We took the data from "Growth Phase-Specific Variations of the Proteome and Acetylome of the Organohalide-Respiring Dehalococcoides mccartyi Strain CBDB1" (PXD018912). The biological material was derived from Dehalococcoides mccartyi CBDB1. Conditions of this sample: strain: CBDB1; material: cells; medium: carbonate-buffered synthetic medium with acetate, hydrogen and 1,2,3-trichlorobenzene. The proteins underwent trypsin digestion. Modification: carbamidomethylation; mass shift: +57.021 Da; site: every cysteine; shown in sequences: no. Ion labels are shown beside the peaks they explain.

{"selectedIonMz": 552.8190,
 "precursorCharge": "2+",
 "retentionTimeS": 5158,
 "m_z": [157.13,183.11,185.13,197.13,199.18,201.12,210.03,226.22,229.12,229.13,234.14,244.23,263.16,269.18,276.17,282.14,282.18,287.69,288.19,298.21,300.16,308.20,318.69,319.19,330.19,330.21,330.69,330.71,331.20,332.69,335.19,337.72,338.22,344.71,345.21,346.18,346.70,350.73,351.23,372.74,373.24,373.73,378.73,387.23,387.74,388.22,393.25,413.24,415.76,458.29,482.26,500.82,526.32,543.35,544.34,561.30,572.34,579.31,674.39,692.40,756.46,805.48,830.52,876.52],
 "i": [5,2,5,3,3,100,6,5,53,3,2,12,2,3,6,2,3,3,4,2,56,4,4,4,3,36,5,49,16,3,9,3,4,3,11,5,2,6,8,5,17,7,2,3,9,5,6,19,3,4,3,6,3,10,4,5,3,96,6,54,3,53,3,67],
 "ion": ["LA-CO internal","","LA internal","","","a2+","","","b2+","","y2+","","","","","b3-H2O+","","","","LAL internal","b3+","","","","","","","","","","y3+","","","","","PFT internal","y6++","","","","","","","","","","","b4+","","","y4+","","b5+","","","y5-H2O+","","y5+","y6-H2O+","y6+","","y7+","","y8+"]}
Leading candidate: DLALLPFTSK
Match confidence: 99%
Other possibilities: none
Mods: none
Chemical formula: C52H85N11O15
Monoisotopic mass: 1103.6227 Da
Precursor mass error: +0.7 ppm
Explained intensity: 64%
Cleavages seen: 7 of 9
Source protein: Phenylacetate-coenzyme A ligase (cbdbA988, A0A916KML4)
Observed mass: 1103.623 Da